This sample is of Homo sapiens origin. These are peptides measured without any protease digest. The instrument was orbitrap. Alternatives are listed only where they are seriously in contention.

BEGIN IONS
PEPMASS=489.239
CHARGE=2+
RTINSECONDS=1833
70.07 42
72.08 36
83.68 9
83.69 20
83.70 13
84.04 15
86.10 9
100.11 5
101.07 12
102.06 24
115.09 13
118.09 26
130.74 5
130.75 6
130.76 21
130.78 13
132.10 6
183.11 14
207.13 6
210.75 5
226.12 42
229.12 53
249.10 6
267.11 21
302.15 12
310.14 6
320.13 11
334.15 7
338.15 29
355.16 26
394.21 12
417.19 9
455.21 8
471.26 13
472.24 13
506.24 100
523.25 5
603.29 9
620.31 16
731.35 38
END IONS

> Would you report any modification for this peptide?
Negative.

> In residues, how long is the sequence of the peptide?
9 residues long.

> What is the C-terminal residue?
V, that is, valine.

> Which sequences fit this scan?
EHAPAPQEV (0.99)

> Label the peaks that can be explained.
118.09 y1, 472.24 y4, 267.11 b2, 338.15 b3, 506.24 b5, 603.29 b6, 302.15 b6^2+, 731.35 b7, 229.12 y2-H2O, 455.21 y4-NH3, 249.10 b2-H2O, 320.13 b3-H2O, 417.19 b4-H2O, 102.06 a1, 226.12 internal PQ, 355.16 internal PQE, 394.21 internal PAPQ, 523.25 internal PAPQE, 70.07 imm(P), 72.08 imm(V), 84.04 imm(E-H2O), 101.07 imm(Q)